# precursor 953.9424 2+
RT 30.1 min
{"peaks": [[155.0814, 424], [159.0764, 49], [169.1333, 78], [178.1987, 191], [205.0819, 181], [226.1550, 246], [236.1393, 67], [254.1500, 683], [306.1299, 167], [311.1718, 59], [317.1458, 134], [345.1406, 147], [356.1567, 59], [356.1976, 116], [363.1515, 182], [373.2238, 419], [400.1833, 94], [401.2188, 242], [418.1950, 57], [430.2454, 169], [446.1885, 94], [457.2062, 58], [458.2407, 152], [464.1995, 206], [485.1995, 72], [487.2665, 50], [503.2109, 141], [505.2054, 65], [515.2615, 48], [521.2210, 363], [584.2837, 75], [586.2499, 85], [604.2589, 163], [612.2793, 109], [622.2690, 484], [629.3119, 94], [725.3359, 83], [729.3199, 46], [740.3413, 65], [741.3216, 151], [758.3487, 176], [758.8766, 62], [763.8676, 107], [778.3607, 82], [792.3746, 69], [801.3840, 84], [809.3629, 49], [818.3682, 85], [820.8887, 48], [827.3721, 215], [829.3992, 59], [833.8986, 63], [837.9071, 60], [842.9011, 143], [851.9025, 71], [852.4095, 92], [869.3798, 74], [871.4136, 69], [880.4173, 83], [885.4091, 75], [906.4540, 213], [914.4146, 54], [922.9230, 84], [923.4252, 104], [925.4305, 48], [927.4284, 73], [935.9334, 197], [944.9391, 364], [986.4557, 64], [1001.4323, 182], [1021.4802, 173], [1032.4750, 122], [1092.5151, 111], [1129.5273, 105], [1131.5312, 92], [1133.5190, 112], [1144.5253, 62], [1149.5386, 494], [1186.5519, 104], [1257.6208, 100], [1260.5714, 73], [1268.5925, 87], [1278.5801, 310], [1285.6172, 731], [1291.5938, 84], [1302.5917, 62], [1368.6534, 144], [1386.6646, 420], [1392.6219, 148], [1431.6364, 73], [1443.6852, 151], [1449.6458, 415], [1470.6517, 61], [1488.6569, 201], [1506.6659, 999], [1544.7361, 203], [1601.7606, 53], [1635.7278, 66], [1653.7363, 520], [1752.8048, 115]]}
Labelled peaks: 1506.6659 (y17), 1285.6172 (b14), 254.1500 (b3), 1653.7363 (y18), 1149.5386 (y13), 622.2690 (y7), 155.0814 (b2), 1386.6646 (b15), 373.2238 (a4), 1449.6458 (y16), 944.9391 (prec-H2O++), 521.2210 (y6), 1278.5801 (y14), 226.1550 (a3), 401.2188 (b4), 827.3721 (y18++), 906.4540 (y10), 464.1995 (y5), 1544.7361 (b17), 1488.6569 (y17-H2O), 1001.4323 (b11), 363.1515 (y4), 205.0819 (y2), 758.3487 (b8), 1021.4802 (y11), 430.2454 (a5), 306.1299 (y3), 604.2589 (y7-H2O), 458.2407 (b5), 741.3216 (b8-NH3), 1443.6852 (b16), 1392.6219 (y15), 345.1406 (y4-H2O), 1368.6534 (b15-H2O), 842.9011 (b19-H2O++), 503.2109 (y6-H2O), 317.1458 (int. TGTG), 1752.8048 (y19), 1092.5151 (y12), 612.2793 (b7-NH3), 763.8676 (b17-H2O++), 1129.5273 (b12), 1186.5519 (b13), 1257.6208 (a14), 446.1885 (y5-H2O), 852.4095 (b19++ iso1), 1131.5312 (y13-H2O), 1268.5925 (b14-NH3), 818.3682 (y18-H2O++), 801.3840 (b18++), 880.4173 (b20++), 778.3607 (y9), 869.3798 (b10-NH3), 1260.5714 (y14-H2O), 1431.6364 (y16-H2O), 851.9025 (b19++), 792.3746 (b18-H2O++), 871.4136 (b20-H2O++), 236.1393 (b3-H2O), 1635.7278 (y18-H2O), 740.3413 (b8-H2O), 1601.7606 (b18), 487.2665 (a6), 159.0764 (int. TG), 515.2615 (b6), 925.4305 (y20++)
Rank 1: GPVFGGNEGADKGVTGTGTGE
Chance of being right: 99%
Other possibilities: -
Precursor mass error: -0.1 ppm
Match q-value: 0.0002
Species: Physcomitrium patens
Neutral mass: 1905.870 Da
Order taken from the database: none

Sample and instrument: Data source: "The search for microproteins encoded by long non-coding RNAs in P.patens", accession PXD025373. Derived from Physcomitrium patens. Peptidomic mass spectrometry of the moss Physcomitrella patens was used to validate translation of small open reading frames predicted in long non-coding RNAs. Experimental condition: material: gametophore; extract: endogenous peptides. There was no protease digestion in this experiment. Fragment spectra were generated by HCD and measured on Q Exactive HF.